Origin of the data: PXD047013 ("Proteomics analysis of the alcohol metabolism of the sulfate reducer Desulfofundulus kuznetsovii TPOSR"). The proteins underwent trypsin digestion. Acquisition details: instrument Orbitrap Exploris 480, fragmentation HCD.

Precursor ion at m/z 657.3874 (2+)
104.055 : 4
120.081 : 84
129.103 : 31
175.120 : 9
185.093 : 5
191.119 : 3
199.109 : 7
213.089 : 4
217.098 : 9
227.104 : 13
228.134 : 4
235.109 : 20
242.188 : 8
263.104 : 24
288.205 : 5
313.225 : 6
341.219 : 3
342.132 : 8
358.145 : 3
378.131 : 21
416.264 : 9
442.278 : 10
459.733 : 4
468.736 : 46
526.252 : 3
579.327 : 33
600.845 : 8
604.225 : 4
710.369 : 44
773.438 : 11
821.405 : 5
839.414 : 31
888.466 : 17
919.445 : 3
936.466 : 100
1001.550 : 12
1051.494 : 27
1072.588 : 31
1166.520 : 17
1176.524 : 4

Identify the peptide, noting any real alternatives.
LKAIDSMIPIGR
Assignment confidence: high, 99%

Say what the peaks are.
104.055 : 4 imm. M
120.081 : 84 ?
129.103 : 31 ?
175.120 : 9 y1
185.093 : 5 ?
191.119 : 3 ?
199.109 : 7 ?
213.089 : 4 ?
217.098 : 9 ?
227.104 : 13 ?
228.134 : 4 ?
235.109 : 20 ?
242.188 : 8 b2
263.104 : 24 ?
288.205 : 5 ?
313.225 : 6 b3
341.219 : 3 ?
342.132 : 8 ?
358.145 : 3 ?
378.131 : 21 ?
416.264 : 9 ?
442.278 : 10 y4
459.733 : 4 ?
468.736 : 46 ?
526.252 : 3 ?
579.327 : 33 ?
600.845 : 8 y11²⁺
604.225 : 4 ?
710.369 : 44 ?
773.438 : 11 y7
821.405 : 5 ?
839.414 : 31 ?
888.466 : 17 y8
919.445 : 3 ?
936.466 : 100 ?
1001.550 : 12 y9
1051.494 : 27 ?
1072.588 : 31 y10
1166.520 : 17 ?
1176.524 : 4 ?

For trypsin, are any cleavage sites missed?
1 altogether: after K2.

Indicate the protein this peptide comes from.
ATP synthase subunit alpha (atpA, A0A6N7IV09, Desulfofundulus thermobenzoicus), residues 156 to 167; the same sequence is also encoded elsewhere (other genes: 1).

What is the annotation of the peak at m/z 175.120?
Ion: y1. m/z: 175.120. Corresponds to the last residue (R), charge 1+.